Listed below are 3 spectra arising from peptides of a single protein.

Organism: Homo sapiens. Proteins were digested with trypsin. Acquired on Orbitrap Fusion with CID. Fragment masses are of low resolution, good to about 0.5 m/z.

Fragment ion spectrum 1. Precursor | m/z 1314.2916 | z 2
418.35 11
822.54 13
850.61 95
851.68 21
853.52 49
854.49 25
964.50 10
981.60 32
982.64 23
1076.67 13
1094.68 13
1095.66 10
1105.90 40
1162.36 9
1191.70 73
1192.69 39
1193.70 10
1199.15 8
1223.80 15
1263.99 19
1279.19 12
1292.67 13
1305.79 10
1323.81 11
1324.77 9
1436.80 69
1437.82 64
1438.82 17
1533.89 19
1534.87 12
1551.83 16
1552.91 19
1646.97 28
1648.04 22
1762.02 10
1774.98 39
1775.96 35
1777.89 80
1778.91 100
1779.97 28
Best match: (+304.21)-LK(+304.21)PEDITQIQPQQLVLR
Reliability: high, 99%
Also possible: none in contention
Ion assignments: 853.52 (y7); 981.60 (y8 +Q); 1094.68 (y9 +I); 1323.81 (y11 +TQ); 1436.80 (y12 +I); 1551.83 (y13 +D); 1777.89 (y15 +PE); 1105.90 (y16++ +K(+304.21)); 418.35 (b1 +(+304.21)-L); 850.61 (b2 +K(+304.21)); 1076.67 (b4 +PE); 1191.70 (b5 +D); 1533.89 (b8 +ITQ); 1646.97 (b9 +I); 1774.98 (b10 +Q); 964.50 (y8-NH3); 822.54 (a2); 851.68 (b2 isotope); 854.49 (y7 isotope); 982.64 (y8 isotope); 1095.66 (y9 isotope); 1192.69 (b5 isotope); 1324.77 (y11 isotope); 1437.82 (y12 isotope); 1552.91 (y13 isotope); 1648.04 (b9 isotope); 1775.96 (b10 isotope); 1778.91 (y15 isotope)

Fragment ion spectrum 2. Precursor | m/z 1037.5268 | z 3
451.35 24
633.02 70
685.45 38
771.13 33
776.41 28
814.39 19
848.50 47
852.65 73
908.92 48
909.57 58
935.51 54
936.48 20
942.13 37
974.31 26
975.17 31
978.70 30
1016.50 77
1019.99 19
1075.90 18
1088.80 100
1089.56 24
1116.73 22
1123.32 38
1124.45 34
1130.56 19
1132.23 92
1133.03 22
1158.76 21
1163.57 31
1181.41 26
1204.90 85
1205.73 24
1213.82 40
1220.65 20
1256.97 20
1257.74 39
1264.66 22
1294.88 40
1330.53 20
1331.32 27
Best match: (+304.21)-RAEDYPIDLYYLMDLSYSM(+15.99)K(+304.21)
Reliability: high, 99%
Also possible: none in contention
Ion assignments: 451.35 (y1 +K(+304.21)); 685.45 (y3 +SM(+15.99)); 848.50 (y4 +Y); 935.51 (y5 +S); 1163.57 (y7 +DL); 776.41 (b4); 1264.66 (b8); 633.02 (b8++); 771.13 (b10++ +LY); 852.65 (b11++ +Y); 908.92 (b12++ +L); 974.31 (b13++ +M); 1088.80 (b15++ +DL); 1132.23 (b16++ +S); 1213.82 (b17++ +Y); 1256.97 (b18++ +S); 1330.53 (b19++ +M(+15.99)); 1123.32 (b16-H2O++); 936.48 (y5 isotope)

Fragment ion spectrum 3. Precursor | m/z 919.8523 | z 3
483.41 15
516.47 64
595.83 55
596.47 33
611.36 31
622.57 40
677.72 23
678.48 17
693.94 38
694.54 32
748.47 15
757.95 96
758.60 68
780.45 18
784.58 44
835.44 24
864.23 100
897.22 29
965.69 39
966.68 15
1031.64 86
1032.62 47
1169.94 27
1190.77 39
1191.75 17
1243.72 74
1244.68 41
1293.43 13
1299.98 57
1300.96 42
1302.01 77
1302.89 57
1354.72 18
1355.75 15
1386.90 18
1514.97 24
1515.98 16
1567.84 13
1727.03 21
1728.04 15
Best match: (+304.21)-DK(+304.21)LPQPVQPDPVSHC(+57.02)K(+304.21)
Reliability: high, 99%
Also possible: none in contention
Ion assignments: 611.36 (y2 +C(+57.02)K(+304.21)); 748.47 (y3 +H); 835.44 (y4 +S); 1031.64 (y6 +PV); 516.47 (y6++); 1243.72 (y8 +PD); 622.57 (y8++); 1567.84 (y11 +PVQ); 784.58 (y11++); 897.22 (y13++ +PQ); 1169.94 (y15++ +K(+304.21)L); 780.45 (y15+++); 965.69 (b3 +(+304.21)-DK(+304.21)L); 483.41 (b3++); 1190.77 (b5 +PQ); 595.83 (b5++); 1386.90 (b7 +PV); 693.94 (b7++); 1514.97 (b8 +Q); 757.95 (b8++); 1727.03 (b10 +PD); 864.23 (b10++); 1354.72 (y9-NH3); 677.72 (y9-H2O++ or y9-NH3++); 966.68 (b3 isotope); 1032.62 (y6 isotope); 1191.75 (b5 isotope); 1244.68 (y8 isotope); 1355.75 (y9-NH3 isotope); 1515.98 (b8 isotope); 1728.04 (b10 isotope)

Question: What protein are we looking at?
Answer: Integrin beta-1 (ITGB1, P05556).

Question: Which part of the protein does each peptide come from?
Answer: LKPEDITQIQPQQLVLR (106-122), RAEDYPIDLYYLMDLSYSMK (137-156), DKLPQPVQPDPVSHCK (677-692).

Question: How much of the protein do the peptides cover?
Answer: 7%, that is 53 of 798 residues.